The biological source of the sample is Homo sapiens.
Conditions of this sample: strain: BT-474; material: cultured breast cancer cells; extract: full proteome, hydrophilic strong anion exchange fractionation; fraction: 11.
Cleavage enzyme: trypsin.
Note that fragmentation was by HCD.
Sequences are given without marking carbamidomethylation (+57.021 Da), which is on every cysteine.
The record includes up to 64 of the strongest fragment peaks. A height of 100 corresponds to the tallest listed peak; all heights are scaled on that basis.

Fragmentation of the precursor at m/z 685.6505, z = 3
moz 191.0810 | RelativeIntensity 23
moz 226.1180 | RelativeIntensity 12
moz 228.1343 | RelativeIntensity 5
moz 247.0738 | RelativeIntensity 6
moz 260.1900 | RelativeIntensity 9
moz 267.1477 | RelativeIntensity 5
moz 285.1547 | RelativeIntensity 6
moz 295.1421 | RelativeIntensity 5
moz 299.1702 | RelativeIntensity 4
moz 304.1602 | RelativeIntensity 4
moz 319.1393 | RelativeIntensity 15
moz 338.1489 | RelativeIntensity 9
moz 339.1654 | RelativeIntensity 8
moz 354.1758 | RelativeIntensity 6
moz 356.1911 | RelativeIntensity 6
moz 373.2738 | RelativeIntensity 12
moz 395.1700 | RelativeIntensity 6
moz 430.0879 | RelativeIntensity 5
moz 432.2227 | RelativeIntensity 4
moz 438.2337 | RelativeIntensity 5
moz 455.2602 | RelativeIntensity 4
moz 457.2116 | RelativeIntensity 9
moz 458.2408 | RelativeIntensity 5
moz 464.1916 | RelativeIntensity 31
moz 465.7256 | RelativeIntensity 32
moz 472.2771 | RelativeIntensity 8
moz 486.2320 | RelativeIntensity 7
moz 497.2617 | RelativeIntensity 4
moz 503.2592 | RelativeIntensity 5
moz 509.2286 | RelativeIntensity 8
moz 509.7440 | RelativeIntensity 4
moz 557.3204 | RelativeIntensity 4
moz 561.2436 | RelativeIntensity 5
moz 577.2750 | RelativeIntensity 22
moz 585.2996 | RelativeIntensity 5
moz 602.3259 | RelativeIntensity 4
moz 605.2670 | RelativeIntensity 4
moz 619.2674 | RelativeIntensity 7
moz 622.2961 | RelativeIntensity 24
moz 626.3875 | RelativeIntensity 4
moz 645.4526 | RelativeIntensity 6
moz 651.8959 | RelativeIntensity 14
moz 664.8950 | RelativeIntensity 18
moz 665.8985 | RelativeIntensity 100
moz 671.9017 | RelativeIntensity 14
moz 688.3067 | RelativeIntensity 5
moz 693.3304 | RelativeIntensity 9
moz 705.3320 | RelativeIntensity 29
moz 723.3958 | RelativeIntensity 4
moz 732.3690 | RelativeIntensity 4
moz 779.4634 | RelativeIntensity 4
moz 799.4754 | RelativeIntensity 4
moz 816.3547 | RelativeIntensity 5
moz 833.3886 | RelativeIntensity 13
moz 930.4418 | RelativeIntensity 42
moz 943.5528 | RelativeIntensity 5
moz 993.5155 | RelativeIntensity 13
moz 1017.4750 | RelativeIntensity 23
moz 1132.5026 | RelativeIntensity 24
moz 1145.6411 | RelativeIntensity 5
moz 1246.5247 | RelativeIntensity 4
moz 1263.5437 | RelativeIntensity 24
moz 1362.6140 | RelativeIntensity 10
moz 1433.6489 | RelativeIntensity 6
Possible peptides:
  (+43.01)-FFGNLAVMDSPQQICER: 99%
PTMs: carbamylation on the N-terminus
Molecular formula: C88H135N25O28S2
Calculated mass: 2053.9350 Da
Matched intensity: 57%
Protein: 26S proteasome non-ATPase regulatory subunit 5 (PSMD5, Q16401)
Observed mass: 2053.930 Da
Order not shown by the fragments: N4-L5, E16-R17
Assigned peaks: y2 +ER (304.1602), y3 +C (464.1916), y4 +I (577.2750), y5 +Q (705.3320), y6 +Q (833.3886), y7 +P (930.4418), y7++ (465.7256), y8 +S (1017.4750), y9 +D (1132.5026), y10 +M (1263.5437), y11 +V (1362.6140), y12 +A (1433.6489), b1 +(+43.01)-F (191.0810), b2 +F (338.1489), b3 +G (395.1700), b5 +NL (622.2961), b6 +A (693.3304), y5-NH3 (688.3067), y7-NH3++ (457.2116), y10-NH3 (1246.5247), b5-NH3 (605.2670), int PQ (226.1180), int NL (228.1343), int MD (247.0738), int GNL (285.1547), int NLA (299.1702), int FGN (319.1393), int PQQ (354.1758), int GNLA (356.1911), int FGNL (432.2227)